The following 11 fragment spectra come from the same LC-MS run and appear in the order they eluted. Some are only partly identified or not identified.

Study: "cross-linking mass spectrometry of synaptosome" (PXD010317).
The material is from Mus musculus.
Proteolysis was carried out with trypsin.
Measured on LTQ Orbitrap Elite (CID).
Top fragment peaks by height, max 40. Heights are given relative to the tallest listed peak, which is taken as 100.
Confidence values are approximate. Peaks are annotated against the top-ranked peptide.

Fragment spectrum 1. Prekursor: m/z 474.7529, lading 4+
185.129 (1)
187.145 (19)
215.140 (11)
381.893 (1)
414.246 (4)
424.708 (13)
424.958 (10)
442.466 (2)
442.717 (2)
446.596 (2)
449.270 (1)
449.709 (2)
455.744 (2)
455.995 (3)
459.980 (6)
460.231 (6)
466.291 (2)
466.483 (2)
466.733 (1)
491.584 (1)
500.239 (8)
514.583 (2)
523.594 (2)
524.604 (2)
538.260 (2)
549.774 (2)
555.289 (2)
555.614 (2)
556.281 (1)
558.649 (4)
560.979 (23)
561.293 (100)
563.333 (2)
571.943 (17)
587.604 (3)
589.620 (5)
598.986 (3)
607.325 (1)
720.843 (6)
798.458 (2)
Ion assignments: [(187.145, "a2"), (215.140, "b2"), (449.270, "b8 2+"), (500.239, "y9 2+"), (523.594, "y14 3+"), (549.774, "y10 2+"), (561.293, "y15 3+"), (598.986, "y16 3+"), (720.843, "y13 2+"), (798.458, "b7")]
Interpretation: TLLKPNMVTPGHAC(cam)TQK
ID confidence: highly likely
Mods: carbamidomethylation on C14 | Stretches of unproven order: P5-M7, T9-K17

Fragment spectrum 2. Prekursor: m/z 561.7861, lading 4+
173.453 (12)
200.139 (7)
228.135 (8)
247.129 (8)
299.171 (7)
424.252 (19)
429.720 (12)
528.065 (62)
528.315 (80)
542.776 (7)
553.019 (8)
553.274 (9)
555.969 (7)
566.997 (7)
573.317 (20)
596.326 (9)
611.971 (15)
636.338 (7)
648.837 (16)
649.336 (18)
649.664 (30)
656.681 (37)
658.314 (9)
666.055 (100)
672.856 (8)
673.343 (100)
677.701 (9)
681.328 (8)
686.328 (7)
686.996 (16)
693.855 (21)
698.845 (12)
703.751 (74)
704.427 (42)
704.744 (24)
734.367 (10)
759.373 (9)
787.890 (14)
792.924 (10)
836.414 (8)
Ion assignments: [(429.720, "b8 2+"), (573.317, "b5"), (636.338, "y10 2+"), (693.855, "y11 2+"), (759.373, "y12 2+"), (787.890, "y13 2+"), (836.414, "y14 2+")]
Interpretation: GRVPYPGMN(deam)NREVLEQVER
ID confidence: about even
Other candidates: GRVPYPGMNN(deam)REVLEQVER (less likely)
The fragments leave the site open.

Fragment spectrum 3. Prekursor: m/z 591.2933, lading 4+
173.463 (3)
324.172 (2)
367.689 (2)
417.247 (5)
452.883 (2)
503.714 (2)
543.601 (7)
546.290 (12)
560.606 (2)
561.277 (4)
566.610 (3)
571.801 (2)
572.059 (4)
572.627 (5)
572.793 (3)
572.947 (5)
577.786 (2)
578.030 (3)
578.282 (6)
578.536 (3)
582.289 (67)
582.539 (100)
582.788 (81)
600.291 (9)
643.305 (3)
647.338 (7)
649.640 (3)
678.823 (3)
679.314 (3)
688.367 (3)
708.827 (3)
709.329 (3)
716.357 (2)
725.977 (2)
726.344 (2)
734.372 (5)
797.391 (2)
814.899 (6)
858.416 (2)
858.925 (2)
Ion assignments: [(324.172, "y5 2+"), (367.689, "y6 2+"), (417.247, "y3"), (543.601, "b14 3+"), (546.290, "y4"), (582.289, "y10 2+"), (582.788, "y10 2+ iso1"), (600.291, "b10 2+"), (647.338, "y5"), (716.357, "y6-H2O"), (734.372, "y6"), (814.899, "b14 2+"), (858.416, "b15 2+"), (858.925, "b15 2+ iso1")]
Interpretation: LGQYRN(deam)EVHTMLGQSTEEIR
ID confidence: more likely than not
Other candidates: LGQ(deam)YRNEVHTMLGQSTEEIR (less likely)
The fragments leave the site open.

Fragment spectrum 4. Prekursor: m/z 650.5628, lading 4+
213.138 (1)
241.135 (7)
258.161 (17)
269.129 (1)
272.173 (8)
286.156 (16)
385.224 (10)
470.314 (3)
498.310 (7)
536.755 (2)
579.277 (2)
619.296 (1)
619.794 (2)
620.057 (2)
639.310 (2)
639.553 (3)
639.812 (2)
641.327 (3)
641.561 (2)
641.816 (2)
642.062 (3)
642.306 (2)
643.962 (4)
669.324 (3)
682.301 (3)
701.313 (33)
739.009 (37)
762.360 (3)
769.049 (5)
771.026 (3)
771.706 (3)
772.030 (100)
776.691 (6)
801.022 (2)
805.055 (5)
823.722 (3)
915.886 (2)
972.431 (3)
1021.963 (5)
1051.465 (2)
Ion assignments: [(258.161, "a2"), (272.173, "y2"), (286.156, "b2"), (385.224, "b3"), (470.314, "a4"), (498.310, "b4"), (579.277, "y21 4+"), (643.962, "y17 3+"), (682.301, "y18 3+"), (701.313, "y19 3+"), (739.009, "y20 3+"), (762.360, "y14 2+"), (772.030, "y21 3+"), (776.691, "b21 3+"), (805.055, "y22 3+"), (972.431, "b17 2+"), (1051.465, "y19 2+")]
Interpretation: WVVIGDENYGEGS(fo)SREHAALEPR
ID confidence: less likely
Other candidates: WVVIGDENYGEGSS(fo)REHAALEPR (less likely)
The fragments leave the site open.

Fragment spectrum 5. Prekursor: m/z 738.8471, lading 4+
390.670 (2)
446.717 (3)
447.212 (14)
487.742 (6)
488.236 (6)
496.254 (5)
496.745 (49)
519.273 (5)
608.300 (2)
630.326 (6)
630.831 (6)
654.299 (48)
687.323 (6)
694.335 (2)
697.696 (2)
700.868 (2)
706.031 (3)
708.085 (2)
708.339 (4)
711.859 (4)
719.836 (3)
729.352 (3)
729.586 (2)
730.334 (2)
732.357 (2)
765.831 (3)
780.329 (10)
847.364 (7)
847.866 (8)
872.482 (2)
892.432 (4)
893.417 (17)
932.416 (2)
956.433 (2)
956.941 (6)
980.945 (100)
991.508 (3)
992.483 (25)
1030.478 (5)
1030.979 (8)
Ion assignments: [(390.670, "b7 2+"), (447.212, "b8 2+"), (487.742, "b9-H2O 2+"), (488.236, "b9-NH3 2+"), (496.745, "b9 2+"), (630.326, "b12 2+"), (630.831, "b12 2+ iso1"), (654.299, "y19 3+"), (687.323, "y20 3+"), (711.859, "b13 2+"), (765.831, "y15 2+"), (780.329, "b7"), (847.364, "y16 2+"), (847.866, "y16 2+ iso1"), (893.417, "b8"), (932.416, "y18 2+"), (980.945, "y19 2+"), (992.483, "b9"), (1030.478, "y20 2+"), (1030.979, "y20 2+ iso1")]
Interpretation: HVN(deam)GQDQIVPGLYAC(cam)GEAAC(cam)ASVHGANR
ID confidence: about even

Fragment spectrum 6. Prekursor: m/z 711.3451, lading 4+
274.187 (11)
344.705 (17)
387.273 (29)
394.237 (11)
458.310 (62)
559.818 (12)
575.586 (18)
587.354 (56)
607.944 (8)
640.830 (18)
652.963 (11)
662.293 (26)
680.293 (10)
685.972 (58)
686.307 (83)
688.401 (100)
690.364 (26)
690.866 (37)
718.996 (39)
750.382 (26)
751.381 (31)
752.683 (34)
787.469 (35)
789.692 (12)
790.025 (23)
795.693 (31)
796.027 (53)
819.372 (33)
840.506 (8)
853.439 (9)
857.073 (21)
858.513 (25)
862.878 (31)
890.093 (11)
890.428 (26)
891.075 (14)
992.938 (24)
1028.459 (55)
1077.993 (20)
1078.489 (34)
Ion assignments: [(274.187, "y2"), (344.705, "y6 2+"), (387.273, "y3"), (394.237, "y7 2+"), (458.310, "y4"), (559.818, "y10 2+"), (575.586, "b14 3+"), (587.354, "y5"), (607.944, "b15 3+"), (662.293, "b16 3+"), (685.972, "b17 3+"), (686.307, "b17 3+ iso1"), (688.401, "y6"), (718.996, "b18 3+"), (752.683, "b19 3+"), (787.469, "y7"), (795.693, "b20 3+"), (796.027, "b20 3+ iso1"), (819.372, "b21 3+"), (840.506, "y8-H2O"), (857.073, "b22 3+"), (858.513, "y8"), (862.878, "b14 2+"), (890.093, "b23 3+"), (890.428, "b23 3+ iso1"), (992.938, "b16 2+"), (1028.459, "b17 2+"), (1077.993, "b18 2+"), (1078.489, "b18 2+ iso1")]
Interpretation: KGYFEDRRPS(fo)ANC(cam)DPYAVTEAIVR
ID confidence: less likely

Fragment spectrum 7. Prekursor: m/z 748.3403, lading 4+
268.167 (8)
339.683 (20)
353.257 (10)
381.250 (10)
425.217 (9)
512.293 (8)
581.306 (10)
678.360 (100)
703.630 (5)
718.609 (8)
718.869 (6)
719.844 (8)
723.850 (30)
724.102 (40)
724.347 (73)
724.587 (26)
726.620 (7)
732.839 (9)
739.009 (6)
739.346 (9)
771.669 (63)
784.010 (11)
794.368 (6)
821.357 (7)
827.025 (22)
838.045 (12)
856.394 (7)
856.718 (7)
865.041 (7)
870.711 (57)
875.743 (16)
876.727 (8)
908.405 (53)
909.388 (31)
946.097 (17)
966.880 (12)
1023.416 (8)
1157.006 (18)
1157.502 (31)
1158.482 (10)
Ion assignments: [(268.167, "b3"), (339.683, "y6 2+"), (353.257, "a4"), (381.250, "b4"), (425.217, "y3"), (512.293, "b5"), (581.306, "y5"), (678.360, "y6"), (703.630, "y17 3+"), (723.850, "prec-H3PO4 4+"), (724.102, "prec-H3PO4 4+ iso1"), (724.347, "prec-H3PO4 4+ iso2"), (771.669, "b19 3+"), (784.010, "y19 3+"), (827.025, "y20 3+"), (870.711, "y21 3+"), (908.405, "y22 3+"), (946.097, "y23 3+"), (1157.006, "b19 2+"), (1157.502, "b19 2+ iso1")]
Interpretation: GPILMELQTYRYHGHSM(ox)S(ph)DPGVSYR
ID confidence: about even
Other candidates: GPILMELQTYRYHGHS(ph)M(ox)SDPGVSYR (less likely); GPILMELQT(ph)YRYHGHSM(ox)SDPGVSYR (less likely); GPILMELQTYRY(ph)HGHSM(ox)SDPGVSYR (less likely)
The fragments leave the site open.

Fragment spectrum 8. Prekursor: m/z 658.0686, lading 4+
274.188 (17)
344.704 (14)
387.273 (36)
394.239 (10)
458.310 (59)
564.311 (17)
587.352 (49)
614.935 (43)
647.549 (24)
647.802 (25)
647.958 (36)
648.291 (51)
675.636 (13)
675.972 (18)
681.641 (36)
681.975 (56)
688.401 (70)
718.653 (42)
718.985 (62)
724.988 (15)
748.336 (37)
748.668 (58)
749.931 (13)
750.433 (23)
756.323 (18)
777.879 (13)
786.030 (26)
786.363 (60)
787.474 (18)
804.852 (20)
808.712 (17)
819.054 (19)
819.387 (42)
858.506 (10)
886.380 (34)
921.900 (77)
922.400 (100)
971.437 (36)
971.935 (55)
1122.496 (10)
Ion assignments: [(274.188, "y2"), (344.704, "y6 2+"), (387.273, "y3"), (394.239, "y7 2+"), (458.310, "y4"), (587.352, "y5"), (614.935, "b15 3+"), (647.958, "b16 3+"), (648.291, "b16 3+ iso1"), (681.641, "b17 3+"), (681.975, "b17 3+ iso1"), (688.401, "y6"), (748.336, "b19 3+"), (748.668, "b19 3+ iso1"), (756.323, "b12 2+"), (786.030, "b20 3+"), (786.363, "b20 3+ iso1"), (787.474, "y7"), (804.852, "b13 2+"), (819.054, "b21 3+"), (819.387, "b21 3+ iso1"), (858.506, "y8"), (886.380, "b14 2+"), (921.900, "b15 2+"), (922.400, "b15 2+ iso1"), (971.437, "b16 2+"), (971.935, "b16 2+ iso1")]
Interpretation: YFEDRRPSANC(cam)DPYAVTEAIVR
ID confidence: highly likely
Mods: carbamidomethylation on C11 | Stretches of unproven order: Y1-D12

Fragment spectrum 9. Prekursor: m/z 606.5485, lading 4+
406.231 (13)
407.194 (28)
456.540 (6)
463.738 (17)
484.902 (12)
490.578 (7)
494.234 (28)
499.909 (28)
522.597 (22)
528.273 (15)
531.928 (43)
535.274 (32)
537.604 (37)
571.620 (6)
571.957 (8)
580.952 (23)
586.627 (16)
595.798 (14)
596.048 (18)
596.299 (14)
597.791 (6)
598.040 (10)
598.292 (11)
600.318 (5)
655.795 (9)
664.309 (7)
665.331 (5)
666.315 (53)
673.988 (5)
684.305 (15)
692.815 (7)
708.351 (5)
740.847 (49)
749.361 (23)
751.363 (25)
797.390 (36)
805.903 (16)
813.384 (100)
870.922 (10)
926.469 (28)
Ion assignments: [(406.231, "y4"), (407.194, "y7 2+"), (463.738, "y8 2+"), (499.909, "b13 3+"), (535.274, "y5"), (537.604, "b14 3+"), (586.627, "b15 3+"), (655.795, "b11-NH3 2+"), (664.309, "b11 2+"), (665.331, "y18 3+"), (666.315, "y6"), (684.305, "b12-NH3 2+"), (692.815, "b12 2+"), (708.351, "y19 3+"), (740.847, "b13-NH3 2+"), (749.361, "b13 2+"), (751.363, "y20 3+"), (797.390, "b14-NH3 2+"), (805.903, "b14 2+"), (813.384, "y7"), (870.922, "b15-NH3 2+"), (926.469, "y8")]
Interpretation: (carb)-KEEGEAFAREHGLIFMETSAK
ID confidence: less likely
Other candidates: K(carb)EEGEAFAREHGLIFMETSAK (less likely)
The fragments leave the site open.

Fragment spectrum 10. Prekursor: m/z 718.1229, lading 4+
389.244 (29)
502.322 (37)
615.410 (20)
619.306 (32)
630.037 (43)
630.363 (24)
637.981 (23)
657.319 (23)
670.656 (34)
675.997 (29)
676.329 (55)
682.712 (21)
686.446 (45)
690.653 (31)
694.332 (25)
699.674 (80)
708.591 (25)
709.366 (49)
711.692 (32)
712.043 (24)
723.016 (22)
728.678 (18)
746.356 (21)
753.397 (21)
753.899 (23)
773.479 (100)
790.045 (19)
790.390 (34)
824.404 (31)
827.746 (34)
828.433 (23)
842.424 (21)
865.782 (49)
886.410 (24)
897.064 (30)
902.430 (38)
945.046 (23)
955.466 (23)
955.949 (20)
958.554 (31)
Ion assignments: [(389.244, "y3"), (502.322, "y4"), (615.410, "y5"), (637.981, "b19 3+"), (675.997, "b21 3+"), (676.329, "b21 3+ iso1"), (686.446, "y6"), (699.674, "b22 3+"), (728.678, "b23 3+"), (753.397, "b15-H2O 2+"), (753.899, "b15-NH3 2+"), (773.479, "y7"), (790.045, "b25 3+"), (827.746, "b26 3+"), (842.424, "b16 2+"), (958.554, "y10")]
Interpretation: MAHALKPGEFGLASIC(cam)NGGGGASALLIEK
ID confidence: highly likely
Mods: carbamidomethylation on C16 | Stretches of unproven order: M1-C16, N17-G19, I27-K29

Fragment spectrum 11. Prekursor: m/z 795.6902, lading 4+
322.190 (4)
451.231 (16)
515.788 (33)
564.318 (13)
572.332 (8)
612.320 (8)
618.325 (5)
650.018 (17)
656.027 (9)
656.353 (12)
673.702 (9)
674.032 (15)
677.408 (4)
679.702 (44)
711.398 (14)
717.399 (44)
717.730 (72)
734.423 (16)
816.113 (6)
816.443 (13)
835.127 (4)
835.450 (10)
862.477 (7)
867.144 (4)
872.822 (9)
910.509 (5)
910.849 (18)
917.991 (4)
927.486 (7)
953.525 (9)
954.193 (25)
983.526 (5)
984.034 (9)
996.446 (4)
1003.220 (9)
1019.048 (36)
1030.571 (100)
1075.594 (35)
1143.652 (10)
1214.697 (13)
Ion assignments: [(322.190, "y2"), (451.231, "y3"), (515.788, "y9 2+"), (564.318, "y4"), (572.332, "y10 2+"), (618.325, "b18 3+"), (656.027, "b19 3+"), (677.408, "y5"), (679.702, "b20 3+"), (717.399, "b21 3+"), (717.730, "b21 3+ iso1"), (734.423, "y6"), (816.113, "b24 3+"), (816.443, "b24 3+ iso1"), (835.127, "b25 3+"), (862.477, "y7"), (872.822, "b26 3+"), (910.509, "b27 3+"), (917.991, "b18-H2O 2+"), (953.525, "b28 3+"), (983.526, "b19 2+"), (984.034, "b19 2+ iso1"), (1019.048, "b20 2+"), (1030.571, "y9"), (1075.594, "b21 2+"), (1143.652, "y10"), (1214.697, "y11")]
Interpretation: IRQTVN(deam)RGPGLGSTQGQTIALPAQGLIEFR
ID confidence: about even
Other candidates: IRQTVNRGPGLGSTQGQ(deam)TIALPAQGLIEFR (less likely); IRQTVNRGPGLGSTQ(deam)GQTIALPAQGLIEFR (less likely); IRQ(deam)TVNRGPGLGSTQGQTIALPAQGLIEFR (less likely)
The fragments leave the site open.